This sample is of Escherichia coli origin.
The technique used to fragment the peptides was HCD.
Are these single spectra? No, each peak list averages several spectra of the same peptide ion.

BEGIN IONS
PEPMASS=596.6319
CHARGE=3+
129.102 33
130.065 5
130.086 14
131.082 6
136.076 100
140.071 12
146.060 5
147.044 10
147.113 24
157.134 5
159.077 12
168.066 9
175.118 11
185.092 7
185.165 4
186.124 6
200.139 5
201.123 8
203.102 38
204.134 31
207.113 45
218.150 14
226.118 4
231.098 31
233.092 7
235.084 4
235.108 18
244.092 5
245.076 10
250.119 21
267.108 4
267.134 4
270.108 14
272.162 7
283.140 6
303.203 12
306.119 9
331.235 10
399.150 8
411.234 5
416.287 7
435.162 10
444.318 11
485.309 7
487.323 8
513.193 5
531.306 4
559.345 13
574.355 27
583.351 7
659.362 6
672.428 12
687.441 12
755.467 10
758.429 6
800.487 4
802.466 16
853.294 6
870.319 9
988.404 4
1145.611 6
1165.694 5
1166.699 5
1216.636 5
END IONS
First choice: YAAEHATN(deam)EQIDLLAK
Assignment confidence: uncertain, 60%
Alternative assignments: YAAEHATDEQIDLLAK [outside chance, 35%]
Explained peaks, assuming the first:
m/z 136.08: imm(Y)
m/z 207.11: a2
m/z 129.10: y1-H2O
m/z 147.11: y1
m/z 235.11: b2
m/z 130.09: y1-NH3
m/z 218.15: y2
m/z 559.35: y5
m/z 672.43: y6
m/z 444.32: y4
m/z 331.24: y3
m/z 201.12: y2-NH3
m/z 1145.61: y10
m/z 200.14: y2-H2O
m/z 1216.64: y11
m/z 988.40: b9
m/z 800.49: y7